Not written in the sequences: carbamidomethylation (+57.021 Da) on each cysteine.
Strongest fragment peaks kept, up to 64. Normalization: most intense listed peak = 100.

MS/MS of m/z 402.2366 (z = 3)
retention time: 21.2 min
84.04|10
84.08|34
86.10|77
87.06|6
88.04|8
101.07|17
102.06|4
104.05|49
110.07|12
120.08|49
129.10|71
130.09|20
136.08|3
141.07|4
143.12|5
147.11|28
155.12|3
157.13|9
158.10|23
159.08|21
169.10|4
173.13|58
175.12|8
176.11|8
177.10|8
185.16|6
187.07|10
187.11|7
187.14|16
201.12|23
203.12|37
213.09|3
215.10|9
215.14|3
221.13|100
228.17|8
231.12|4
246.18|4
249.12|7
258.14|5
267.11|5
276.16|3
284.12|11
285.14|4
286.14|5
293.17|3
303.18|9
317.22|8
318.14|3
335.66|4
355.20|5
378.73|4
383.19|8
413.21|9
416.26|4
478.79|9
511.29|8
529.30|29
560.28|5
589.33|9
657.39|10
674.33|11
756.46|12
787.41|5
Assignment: TFSIVKPDAVK
Assignment confidence: 99%
Not ruled out: none
Modified residues: none; Monoisotopic mass: 1203.6863 Da; Matched intensity: 53%; Bonds covered: 7 of 10; From protein: Nucleoside diphosphate kinase (ndk, B6EGY3); Species: Aliivibrio salmonicida; Order not fixed by the main ion series: T1-F2, S3-I4, P7-D8
Annotation: 84.08 (imm K-NH3), 86.10 (imm L/I), 88.04 (imm D), 120.08 (imm F), 129.10 (y1-H2O), 130.09 (y1-NH3), 147.11 (y1), 221.13 (a2), 228.17 (y2-H2O), 246.18 (y2), 249.12 (b2), 284.12 (PDA internal), 286.14 (DAV internal), 317.22 (y3), 318.14 (b3-H2O), 378.73 (y7++), 383.19 (PDAV internal), 478.79 (y9++), 511.29 (y5-H2O), 529.30 (y5), 657.39 (y6), 756.46 (y7)
Probably co-isolated: MVDALNFHEK/3 at m/z 401.87, with 231.12 (b2), 276.16 (y2), 413.21 (y3), 560.28 (y4), 674.33 (y5), 787.41 (y6)

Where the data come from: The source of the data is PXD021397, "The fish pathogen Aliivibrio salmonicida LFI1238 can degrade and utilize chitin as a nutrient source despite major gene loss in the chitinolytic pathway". The sample was obtained from Aliivibrio salmonicida LFI1238. Recorded for this sample: strain: LFI1238; medium: minimal medium with 1% beta-chitin as sole carbon source; time: mid-exponential phase. The sample was digested using trypsin. Fragmentation: HCD; instrument: Q Exactive.